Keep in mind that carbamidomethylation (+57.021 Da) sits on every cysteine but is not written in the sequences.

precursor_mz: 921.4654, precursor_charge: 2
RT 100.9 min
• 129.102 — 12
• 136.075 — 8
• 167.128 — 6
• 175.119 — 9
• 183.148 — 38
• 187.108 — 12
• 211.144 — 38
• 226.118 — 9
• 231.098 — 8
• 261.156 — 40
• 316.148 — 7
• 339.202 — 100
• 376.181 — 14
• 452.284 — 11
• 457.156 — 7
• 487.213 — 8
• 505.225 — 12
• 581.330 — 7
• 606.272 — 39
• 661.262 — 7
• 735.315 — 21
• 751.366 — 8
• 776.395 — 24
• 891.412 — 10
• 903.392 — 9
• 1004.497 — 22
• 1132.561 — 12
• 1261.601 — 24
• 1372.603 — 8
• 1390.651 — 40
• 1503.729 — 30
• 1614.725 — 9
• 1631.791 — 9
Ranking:
- [+26.0157]-IAQLEEQLDNETKER, 85%
- another sequence or form, 15%
Modifications: an acetaldehyde adduct on the N-terminus
Theoretical neutral mass: 1840.9167 Da
Precursor error: -0.2 ppm
Backbone bonds with an ion: 9 of 14
Organism: Mus musculus
Order not fixed by the main ion series: I1-A2, N10-E14
Peak annotations: 175.119 [y1], 183.148 [a2], 211.144 [b2], 231.098 [int(ET)], 339.202 [b3], 452.284 [b4], 581.330 [b5], 776.395 [y6], 891.412 [y7], 1004.497 [y8], 1132.561 [y9], 1261.601 [y10], 1390.651 [y11], 1503.729 [y12], 1631.791 [y13]

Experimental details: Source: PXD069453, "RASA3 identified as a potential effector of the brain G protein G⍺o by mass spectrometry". The sample material stems from Mus musculus. Proteins were proteolysed with trypsin. These spectra were measured on Q Exactive Plus.